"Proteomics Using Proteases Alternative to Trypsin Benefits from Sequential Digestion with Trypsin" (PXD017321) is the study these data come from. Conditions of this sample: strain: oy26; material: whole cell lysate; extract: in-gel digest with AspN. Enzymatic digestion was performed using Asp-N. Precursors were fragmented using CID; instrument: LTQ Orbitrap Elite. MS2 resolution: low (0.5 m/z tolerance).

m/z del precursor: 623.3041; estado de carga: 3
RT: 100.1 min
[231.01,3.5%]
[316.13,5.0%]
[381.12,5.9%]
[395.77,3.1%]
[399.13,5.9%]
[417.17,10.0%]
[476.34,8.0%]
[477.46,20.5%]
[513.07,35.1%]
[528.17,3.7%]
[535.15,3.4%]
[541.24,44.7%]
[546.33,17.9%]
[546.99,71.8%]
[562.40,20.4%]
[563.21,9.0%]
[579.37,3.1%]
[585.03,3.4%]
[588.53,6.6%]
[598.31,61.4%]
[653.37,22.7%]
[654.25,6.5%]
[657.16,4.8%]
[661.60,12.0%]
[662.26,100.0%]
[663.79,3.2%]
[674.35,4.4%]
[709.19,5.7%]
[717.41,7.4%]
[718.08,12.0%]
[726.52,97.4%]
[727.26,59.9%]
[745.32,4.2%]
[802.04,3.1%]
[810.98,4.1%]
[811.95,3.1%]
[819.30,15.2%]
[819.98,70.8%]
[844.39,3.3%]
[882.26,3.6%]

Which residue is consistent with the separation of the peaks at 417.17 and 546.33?
The difference is 129.16, which corresponds to glutamate (E), residue mass 129.04.

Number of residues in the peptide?
15 residues.

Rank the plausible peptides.
DDWEQAVAYWKTLRS (99%)

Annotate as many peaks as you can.
b2 at 231.01, y6^2+ at 395.77, b3 at 417.17, y4 at 476.34, y7^2+ at 477.46, y8^2+ at 513.07, b4-18 at 528.17, b4 at 546.33, y13^3+ at 546.99, y9^2+ at 562.40, y10^2+ at 598.31, b5-17 at 657.16, y11^2+ at 662.26, b5 at 674.35, y12^2+ at 726.52, b6-18 at 727.26, b6 at 745.32, y13^2+ at 819.30, b7 at 844.39, b14^2+ at 882.26